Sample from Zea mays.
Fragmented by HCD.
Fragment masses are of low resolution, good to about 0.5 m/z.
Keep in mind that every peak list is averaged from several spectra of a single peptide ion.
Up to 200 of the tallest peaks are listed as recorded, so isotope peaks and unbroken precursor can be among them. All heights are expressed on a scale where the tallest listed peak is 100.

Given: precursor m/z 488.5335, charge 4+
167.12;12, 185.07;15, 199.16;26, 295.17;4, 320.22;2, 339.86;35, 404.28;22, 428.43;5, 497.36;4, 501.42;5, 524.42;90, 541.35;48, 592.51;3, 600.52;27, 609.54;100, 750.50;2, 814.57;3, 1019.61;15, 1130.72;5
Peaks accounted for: [(404.28, "y3"), (541.35, "y4"), (339.86, "y5(2+)"), (1019.61, "y8"), (609.54, "y10(2+)"), (185.07, "b2"), (524.42, "b5"), (501.42, "y8-18(2+)"), (600.52, "y10-18(2+)"), (167.12, "b2-18")]
Putative peptide: PSILIPLPTILDHHQTR [confident, 99%]
Modified residues: none; Calculated monoisotopic mass: 1950.1051 Da; Matched intensity: 87%